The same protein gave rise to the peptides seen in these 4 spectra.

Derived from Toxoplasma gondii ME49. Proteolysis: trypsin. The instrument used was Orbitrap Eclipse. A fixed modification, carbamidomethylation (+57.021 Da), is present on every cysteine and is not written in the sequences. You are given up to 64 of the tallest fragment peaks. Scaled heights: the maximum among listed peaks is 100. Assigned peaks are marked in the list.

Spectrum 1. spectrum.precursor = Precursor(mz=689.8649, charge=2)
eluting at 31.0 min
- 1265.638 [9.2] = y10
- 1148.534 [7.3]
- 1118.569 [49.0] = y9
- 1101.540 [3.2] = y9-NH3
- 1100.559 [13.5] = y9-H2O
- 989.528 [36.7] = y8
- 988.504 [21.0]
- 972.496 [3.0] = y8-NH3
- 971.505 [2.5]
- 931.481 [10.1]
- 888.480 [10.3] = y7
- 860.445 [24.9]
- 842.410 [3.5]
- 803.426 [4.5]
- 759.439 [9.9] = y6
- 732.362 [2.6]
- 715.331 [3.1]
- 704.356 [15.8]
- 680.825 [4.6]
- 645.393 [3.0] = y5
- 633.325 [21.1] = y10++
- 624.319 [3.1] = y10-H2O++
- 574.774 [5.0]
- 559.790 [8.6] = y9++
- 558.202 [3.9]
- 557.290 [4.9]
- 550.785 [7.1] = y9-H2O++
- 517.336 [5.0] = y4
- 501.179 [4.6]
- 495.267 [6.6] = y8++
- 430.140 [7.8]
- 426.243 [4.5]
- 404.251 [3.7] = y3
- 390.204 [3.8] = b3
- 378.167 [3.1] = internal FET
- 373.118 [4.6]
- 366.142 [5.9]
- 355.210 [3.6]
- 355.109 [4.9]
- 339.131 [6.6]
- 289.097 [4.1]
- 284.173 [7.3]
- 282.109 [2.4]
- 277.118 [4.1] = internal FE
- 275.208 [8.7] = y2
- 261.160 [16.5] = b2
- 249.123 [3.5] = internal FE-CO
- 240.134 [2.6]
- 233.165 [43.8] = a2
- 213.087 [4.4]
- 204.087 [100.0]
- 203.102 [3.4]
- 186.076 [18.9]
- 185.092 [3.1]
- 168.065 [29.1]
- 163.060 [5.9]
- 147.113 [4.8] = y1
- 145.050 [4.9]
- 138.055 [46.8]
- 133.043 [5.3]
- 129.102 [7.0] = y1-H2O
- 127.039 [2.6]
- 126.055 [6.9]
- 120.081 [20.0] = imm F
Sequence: LFETENQLEKK (confidence 99%)
Looks chimeric with: ETCGAGVFMAAHK (2+), giving y2 284.173, y3 355.210, y4 426.243, y5 557.290, y6 704.356, y7 803.426, y8 860.445, y9 931.481, y10 988.504, y11 1148.534

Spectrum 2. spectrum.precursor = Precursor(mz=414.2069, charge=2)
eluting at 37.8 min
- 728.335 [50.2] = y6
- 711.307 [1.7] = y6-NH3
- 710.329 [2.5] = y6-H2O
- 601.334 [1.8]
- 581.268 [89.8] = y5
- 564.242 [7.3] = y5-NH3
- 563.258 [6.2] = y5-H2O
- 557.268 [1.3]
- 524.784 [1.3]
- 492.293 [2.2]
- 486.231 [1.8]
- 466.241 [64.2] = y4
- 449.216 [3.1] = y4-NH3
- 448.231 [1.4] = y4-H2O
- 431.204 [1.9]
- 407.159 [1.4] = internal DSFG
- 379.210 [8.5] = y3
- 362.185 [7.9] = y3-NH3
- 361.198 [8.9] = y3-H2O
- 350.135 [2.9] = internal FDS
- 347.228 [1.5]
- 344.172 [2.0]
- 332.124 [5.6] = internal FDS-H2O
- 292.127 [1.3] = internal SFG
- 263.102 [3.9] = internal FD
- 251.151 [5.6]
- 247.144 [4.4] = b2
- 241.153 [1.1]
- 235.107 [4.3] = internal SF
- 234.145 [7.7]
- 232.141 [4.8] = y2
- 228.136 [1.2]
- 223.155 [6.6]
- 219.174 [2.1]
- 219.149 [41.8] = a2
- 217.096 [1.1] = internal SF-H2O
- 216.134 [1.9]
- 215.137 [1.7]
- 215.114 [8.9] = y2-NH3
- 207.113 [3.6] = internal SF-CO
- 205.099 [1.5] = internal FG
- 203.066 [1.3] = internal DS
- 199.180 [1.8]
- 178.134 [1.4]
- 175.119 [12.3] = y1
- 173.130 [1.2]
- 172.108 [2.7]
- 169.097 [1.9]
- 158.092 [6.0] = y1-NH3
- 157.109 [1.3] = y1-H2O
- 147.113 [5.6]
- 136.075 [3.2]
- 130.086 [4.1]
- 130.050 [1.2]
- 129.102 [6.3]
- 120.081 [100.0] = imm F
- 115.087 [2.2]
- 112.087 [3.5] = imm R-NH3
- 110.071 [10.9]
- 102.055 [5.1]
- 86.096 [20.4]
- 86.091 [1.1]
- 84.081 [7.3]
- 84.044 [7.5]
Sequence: VFDSFGR (confidence 99%)

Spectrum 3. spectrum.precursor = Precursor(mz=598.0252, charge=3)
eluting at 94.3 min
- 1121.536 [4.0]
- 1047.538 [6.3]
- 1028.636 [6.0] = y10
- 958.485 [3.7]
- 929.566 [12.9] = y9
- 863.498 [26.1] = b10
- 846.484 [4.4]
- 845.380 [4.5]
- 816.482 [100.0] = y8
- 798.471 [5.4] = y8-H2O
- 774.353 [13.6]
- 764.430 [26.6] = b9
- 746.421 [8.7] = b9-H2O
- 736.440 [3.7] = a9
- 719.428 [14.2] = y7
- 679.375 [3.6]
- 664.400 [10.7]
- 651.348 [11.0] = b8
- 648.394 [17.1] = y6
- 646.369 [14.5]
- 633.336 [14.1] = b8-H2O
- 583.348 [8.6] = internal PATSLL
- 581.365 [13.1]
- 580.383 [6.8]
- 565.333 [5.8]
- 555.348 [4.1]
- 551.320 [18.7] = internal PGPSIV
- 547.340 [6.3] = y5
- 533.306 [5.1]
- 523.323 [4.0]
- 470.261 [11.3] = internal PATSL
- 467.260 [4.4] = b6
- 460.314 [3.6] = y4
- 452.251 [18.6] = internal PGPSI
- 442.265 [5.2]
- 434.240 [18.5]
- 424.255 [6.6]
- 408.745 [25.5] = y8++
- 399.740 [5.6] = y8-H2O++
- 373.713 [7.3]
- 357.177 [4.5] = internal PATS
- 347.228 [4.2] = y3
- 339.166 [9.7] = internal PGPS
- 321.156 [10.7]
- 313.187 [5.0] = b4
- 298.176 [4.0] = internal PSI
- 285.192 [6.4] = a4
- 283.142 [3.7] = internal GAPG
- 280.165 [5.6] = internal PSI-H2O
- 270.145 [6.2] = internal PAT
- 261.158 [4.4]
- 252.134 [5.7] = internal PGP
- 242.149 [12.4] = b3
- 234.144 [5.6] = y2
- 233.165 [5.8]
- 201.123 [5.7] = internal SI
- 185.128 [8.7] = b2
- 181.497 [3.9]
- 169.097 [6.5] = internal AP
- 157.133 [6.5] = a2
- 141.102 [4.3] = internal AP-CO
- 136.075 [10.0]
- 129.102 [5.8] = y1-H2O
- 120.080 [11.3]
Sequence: LAGAPGPSIVIPATSLLSK (confidence 99%)

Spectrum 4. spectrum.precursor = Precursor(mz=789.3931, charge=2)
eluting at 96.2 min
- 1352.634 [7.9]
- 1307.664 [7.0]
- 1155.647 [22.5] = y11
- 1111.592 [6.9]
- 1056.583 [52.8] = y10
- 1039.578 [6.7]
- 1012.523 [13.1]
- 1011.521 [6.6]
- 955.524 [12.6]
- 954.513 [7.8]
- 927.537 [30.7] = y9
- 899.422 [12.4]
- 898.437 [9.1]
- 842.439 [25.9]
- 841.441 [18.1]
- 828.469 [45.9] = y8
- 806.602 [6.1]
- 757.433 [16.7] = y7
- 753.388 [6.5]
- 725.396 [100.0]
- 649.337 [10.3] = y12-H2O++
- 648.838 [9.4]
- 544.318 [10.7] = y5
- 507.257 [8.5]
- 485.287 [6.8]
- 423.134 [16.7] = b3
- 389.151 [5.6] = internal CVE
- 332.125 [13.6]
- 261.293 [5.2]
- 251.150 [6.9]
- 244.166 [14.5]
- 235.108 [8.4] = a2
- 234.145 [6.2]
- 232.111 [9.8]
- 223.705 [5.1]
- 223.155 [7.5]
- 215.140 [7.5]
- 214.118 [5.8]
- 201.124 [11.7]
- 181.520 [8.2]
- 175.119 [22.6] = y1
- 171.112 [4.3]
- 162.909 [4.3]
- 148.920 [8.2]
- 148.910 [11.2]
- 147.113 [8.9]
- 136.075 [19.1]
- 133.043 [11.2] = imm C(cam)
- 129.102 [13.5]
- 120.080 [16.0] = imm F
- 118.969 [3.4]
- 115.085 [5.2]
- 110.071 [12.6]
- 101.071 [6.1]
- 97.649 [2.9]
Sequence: DFCVEVANVLNAAR (confidence 99%)

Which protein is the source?
Uncharacterized protein (TGME49_308860, A0A125YYN9).

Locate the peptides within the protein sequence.
VFDSFGR (155-161), LFETENQLEKK (294-304), DFCVEVANVLNAAR (372-385), LAGAPGPSIVIPATSLLSK (386-404).

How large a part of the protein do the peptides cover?
The sequence coverage is 51 of 654 residues, equal to 8%.